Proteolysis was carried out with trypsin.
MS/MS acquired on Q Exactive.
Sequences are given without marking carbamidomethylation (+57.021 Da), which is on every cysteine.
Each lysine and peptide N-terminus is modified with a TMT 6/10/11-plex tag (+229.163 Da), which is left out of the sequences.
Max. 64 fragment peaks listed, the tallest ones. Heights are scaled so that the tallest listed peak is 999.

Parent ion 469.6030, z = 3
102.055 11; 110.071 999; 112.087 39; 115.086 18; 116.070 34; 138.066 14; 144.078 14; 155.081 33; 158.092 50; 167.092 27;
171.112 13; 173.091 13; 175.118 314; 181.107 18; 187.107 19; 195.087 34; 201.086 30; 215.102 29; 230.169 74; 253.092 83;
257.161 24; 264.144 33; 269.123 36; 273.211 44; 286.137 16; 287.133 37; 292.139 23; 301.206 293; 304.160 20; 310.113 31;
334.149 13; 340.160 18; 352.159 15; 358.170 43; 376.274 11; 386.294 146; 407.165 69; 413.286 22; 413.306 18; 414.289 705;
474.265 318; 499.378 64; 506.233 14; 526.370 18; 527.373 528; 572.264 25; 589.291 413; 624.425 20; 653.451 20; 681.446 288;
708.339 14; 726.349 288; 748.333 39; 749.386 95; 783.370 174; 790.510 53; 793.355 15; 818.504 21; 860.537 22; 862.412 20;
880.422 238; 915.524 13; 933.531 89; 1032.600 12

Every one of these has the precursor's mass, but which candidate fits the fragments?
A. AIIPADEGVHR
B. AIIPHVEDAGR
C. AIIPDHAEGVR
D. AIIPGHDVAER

AIIPGHDVAER (D). How many b and y ions match? 7 for A, 7 for B, 7 for C and 15 for D.

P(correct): 99%
Ions assigned:
- 110.071: imm(H)
- 414.289: b2
- 527.373: b3
- 589.291: y5
- 474.265: y4
- 175.118: y1
- 301.206: b1
- 726.349: y6
- 681.446: b5
- 880.422: y8
- 783.370: y7
- 386.294: a2
- 933.531: b7
- 253.092: internal HD
- 230.169: tag ion
- 407.165: internal PGHD
- 499.378: a3
- 790.510: a6
- 158.092: y1-NH3
- 273.211: a1
- 358.170: y3-NH3
- 112.087: imm(R-NH3)
- 287.133: y2-NH3
- 195.087: internal GH
- 155.081: internal PG
- 310.113: internal GHD
- 201.086: internal AE
- 215.102: internal DV
- 167.092: internal GH-CO
- 572.264: y5-NH3
- 292.139: internal PGH
- 818.504: b6
- 624.425: b4
- 862.412: y8-H2O
- 653.451: a5
- 304.160: y2
- 187.107: internal DV-CO
- 286.137: internal DVA
- 352.159: internal HDV
- 506.233: internal PGHDV
- 708.339: y6-H2O
- 173.091: internal AE-CO
- 171.112: internal VA
- 915.524: b7-H2O
- 1032.600: b8
- 102.055: imm(E)